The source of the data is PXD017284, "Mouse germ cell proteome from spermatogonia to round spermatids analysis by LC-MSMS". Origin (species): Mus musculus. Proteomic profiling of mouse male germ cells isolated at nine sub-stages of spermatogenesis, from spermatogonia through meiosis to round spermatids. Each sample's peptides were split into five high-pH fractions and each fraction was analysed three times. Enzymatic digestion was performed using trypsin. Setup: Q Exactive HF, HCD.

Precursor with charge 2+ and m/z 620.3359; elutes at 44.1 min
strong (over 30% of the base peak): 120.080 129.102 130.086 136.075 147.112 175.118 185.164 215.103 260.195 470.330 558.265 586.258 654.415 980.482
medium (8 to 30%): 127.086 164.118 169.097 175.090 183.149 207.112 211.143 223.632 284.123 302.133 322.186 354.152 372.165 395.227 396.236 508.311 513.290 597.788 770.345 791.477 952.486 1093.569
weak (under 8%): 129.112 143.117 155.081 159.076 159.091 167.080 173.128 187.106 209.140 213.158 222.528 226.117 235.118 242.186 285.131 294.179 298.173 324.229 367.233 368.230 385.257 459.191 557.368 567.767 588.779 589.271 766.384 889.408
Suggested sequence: VDSFHPSPLIK (confidence 0.99)
Modifications: none | Calculated mass: 1238.6659 Da | Matched intensity: 72% | Bonds covered: 8 of 10 | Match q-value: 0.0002 | Order not fixed by the main ion series: V1-D2, P8-L9
Fragment annotation: 120.08 -> Imm-F, 129.10 -> y1-H2O, 130.09 -> y1-NH3, 147.11 -> y1, 183.15 -> internal-PL-CO, 187.11 -> a2, 211.14 -> internal-PL, 215.10 -> b2, 235.12 -> internal-HP, 242.19 -> y2-H2O, 260.20 -> y2, 284.12 -> b3-H2O, 285.13 -> internal-FH, 298.17 -> internal-SPL, 302.13 -> b3, 324.23 -> internal-PLI, 354.15 -> internal-SFH-H2O, 372.17 -> internal-SFH, 395.23 -> internal-PSPL, 396.24 -> y7^2, 470.33 -> y4, 508.31 -> internal-PSPLI, 513.29 -> y9^2, 557.37 -> y5, 558.27 -> a5, 586.26 -> b5, 654.42 -> y6, 770.35 -> b7, 791.48 -> y7, 952.49 -> a9, 980.48 -> b9, 1093.57 -> b10